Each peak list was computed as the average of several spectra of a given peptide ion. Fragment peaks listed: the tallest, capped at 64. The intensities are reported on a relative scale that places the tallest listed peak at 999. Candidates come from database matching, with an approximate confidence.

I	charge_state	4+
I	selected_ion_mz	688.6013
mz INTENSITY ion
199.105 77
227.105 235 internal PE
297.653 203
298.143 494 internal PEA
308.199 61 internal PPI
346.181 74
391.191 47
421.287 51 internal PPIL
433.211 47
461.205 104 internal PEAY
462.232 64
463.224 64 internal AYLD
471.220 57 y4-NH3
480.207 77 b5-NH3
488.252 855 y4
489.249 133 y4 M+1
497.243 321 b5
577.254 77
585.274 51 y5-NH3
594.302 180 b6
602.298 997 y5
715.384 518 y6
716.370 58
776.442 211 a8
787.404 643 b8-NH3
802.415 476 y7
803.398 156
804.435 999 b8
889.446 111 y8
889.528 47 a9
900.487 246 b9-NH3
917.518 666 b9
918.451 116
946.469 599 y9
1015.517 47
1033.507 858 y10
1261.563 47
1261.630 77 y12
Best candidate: PIDNGPPILPEAYLDISGSSINPSER (0.99)
Chemical formula: C121H191N31O42; Calculated mass: 2750.3763 Da; Explained intensity: 90%; Cleavages seen: 12 of 25; Order taken from the database: P1-G5, P7-I8, P10-L14, D15-I16, P23-R26

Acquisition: Sample: Zea mays. Fragmentation method: CID.